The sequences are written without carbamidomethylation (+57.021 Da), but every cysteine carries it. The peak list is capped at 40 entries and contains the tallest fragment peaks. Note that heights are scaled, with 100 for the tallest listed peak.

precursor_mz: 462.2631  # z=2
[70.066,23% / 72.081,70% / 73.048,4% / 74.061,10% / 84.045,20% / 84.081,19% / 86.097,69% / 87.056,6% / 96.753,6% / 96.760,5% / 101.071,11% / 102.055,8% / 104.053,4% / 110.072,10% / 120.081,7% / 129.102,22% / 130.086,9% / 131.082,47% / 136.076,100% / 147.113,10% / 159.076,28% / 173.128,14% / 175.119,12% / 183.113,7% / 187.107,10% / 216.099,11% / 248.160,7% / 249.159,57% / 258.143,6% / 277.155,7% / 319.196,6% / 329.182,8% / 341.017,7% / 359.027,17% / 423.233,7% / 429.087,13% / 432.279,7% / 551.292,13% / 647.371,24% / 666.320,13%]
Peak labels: 74.061: immonium T | 84.045: immonium Q-NH3 | 84.081: immonium K-NH3 | 86.097: immonium L/I | 101.071: immonium Q | 129.102: y(1)-H2O | 130.086: y(1)-NH3 | 136.076: immonium Y | 147.113: y(1) | 216.099: SQ internal | 248.160: y(2) | 249.159: a(2) | 277.155: b(2) | 319.196: y(3) | 329.182: LSQ internal | 432.279: y(4) | 647.371: y(6)
What it could be:
#1 YLSQLATK	0.99
Molecular formula: C42H70N10O13
Theoretical neutral mass: 922.5124 Da
Explained intensity: 54%
Cleavages seen: 5 of 7
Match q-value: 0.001
Protein: Short/branched chain specific acyl-CoA dehydrogenase, mitochondrial (TRIADDRAFT_58518, B3S2X4)
Order taken from the database: Y1-L2, S3-Q4
Looks chimeric with: SAVDQFTR (2+), giving 159.076: b(2) | 175.119: y(1) | 258.143: b(3) | 423.233: y(3) | 551.292: y(4) | 666.320: y(5)

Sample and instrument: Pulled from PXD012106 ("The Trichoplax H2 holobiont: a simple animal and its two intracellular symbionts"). organism=Trichoplax sp. H2. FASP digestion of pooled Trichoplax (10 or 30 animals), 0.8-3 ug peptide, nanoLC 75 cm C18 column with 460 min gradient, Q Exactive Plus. Recorded for this sample: material: whole animals. Digestion was done with trypsin. Fragmentation mode: HCD.